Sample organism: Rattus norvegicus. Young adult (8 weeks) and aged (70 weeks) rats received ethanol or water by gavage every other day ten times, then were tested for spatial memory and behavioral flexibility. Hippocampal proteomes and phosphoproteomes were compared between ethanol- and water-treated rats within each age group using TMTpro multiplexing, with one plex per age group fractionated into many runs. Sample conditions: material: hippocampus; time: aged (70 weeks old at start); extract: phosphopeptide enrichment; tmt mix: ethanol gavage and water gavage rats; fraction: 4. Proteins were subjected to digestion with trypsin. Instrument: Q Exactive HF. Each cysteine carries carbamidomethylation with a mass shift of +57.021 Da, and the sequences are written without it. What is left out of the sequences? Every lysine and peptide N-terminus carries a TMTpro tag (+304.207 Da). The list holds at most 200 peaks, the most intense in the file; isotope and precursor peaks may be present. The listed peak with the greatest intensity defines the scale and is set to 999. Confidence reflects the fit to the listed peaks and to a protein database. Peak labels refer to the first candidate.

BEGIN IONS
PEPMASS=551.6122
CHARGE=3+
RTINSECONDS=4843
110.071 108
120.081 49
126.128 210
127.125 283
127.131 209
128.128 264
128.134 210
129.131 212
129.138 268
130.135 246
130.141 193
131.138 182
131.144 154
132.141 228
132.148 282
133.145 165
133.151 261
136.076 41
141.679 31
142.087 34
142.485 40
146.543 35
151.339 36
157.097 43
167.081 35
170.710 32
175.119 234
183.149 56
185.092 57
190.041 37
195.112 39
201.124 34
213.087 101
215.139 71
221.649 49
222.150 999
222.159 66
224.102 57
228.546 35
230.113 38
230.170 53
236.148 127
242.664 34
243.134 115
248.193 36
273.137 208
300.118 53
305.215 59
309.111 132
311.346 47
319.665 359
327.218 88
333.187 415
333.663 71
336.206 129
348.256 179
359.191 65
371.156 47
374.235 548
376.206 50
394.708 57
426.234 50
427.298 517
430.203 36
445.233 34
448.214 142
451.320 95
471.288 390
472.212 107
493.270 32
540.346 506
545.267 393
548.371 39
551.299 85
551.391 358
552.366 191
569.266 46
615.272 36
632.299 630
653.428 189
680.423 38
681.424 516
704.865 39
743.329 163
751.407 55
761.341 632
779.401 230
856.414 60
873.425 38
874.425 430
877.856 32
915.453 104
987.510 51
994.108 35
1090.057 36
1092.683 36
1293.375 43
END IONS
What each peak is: y1+ = 175.119, y3+ = 333.187, y4+ = 448.214, y5+ = 545.267, y5++ = 273.137, y6+ = 632.299, y7+ = 761.341, y8+ = 874.425, y9+ = 987.510, b1+ = 472.212, b2+ = 569.266, b4+ = 779.401, y4-H2O+ = 430.203, y6-NH3+ = 615.272, y7-H2O+ = 743.329, y8-H2O+ = 856.414, b2-H3PO4+ = 471.288, b4-H3PO4+ = 681.424, a4+ = 751.407, SP-CO internal = 157.097, SP-H2O internal = 167.081, SP internal = 185.092, PP internal = 195.112, PD internal = 213.087, LE-CO internal = 215.139, LE internal = 243.134, SPD internal = 300.118, SPDA internal = 371.156, whole tag = 305.215, tag reporter = 126.128, tag reporter = 127.125, tag reporter = 127.131, tag reporter = 128.128, tag reporter = 128.134, tag reporter = 129.131, tag reporter = 129.138, tag reporter = 130.135, tag reporter = 130.141, tag reporter = 131.138, tag reporter = 131.144, tag reporter = 132.141, tag reporter = 132.148, tag reporter = 133.145, tag reporter = 133.151
Proposed sequence: S(ph)PPLLESPDASR [near certain, 99%]
Mods: phosphorylation on S1
Matched intensity: 58%
Backbone bonds with an ion: 10 of 11
Protein: Sorting nexin-17 (Snx17, Q6AYS6)
Location: 415-426
Taxon: Rattus norvegicus
Precursor neutral mass: 1651.815 Da